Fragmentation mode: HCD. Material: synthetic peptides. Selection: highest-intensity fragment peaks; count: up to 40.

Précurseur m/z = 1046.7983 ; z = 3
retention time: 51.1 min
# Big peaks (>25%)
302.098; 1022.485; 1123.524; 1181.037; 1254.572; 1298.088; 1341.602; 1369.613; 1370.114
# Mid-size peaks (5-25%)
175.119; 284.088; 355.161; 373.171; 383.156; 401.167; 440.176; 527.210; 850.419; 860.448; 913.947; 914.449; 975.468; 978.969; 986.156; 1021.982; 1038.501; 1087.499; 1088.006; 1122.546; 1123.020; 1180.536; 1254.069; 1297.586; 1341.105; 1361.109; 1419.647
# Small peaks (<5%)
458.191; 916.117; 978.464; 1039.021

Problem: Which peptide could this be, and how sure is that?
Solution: EGDVGSSFDAMSEQC(cam)RIFFDNESELLR
Assignment confidence: 0.99
Next best: none in contention

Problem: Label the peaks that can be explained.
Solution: 175.119: y1+ | 860.448: y7+ | 975.468: y8+ | 1122.546: y9+ | 913.947: y14++ | 978.464: y15++ | 1021.982: y16++ | 1087.499: y17++ | 1123.020: y18++ | 1180.536: y19++ | 1254.069: y20++ | 1297.586: y21++ | 1341.105: y22++ | 1369.613: y23++ | 302.098: b3+ | 401.167: b4+ | 458.191: b5+ | 1361.109: y23-NH3++ | 284.088: b3-H2O+ | 383.156: b4-H2O+ | 440.176: b5-H2O+ | 527.210: b6-H2O+ | 373.171: a4+ | 914.449: y14++ M+1 | 978.969: y15++ M+1 | 1022.485: y16++ M+1 | 1088.006: y17++ M+1 | 1181.037: y19++ M+1 | 1254.572: y20++ M+1 | 1298.088: y21++ M+1 | 1341.602: y22++ M+1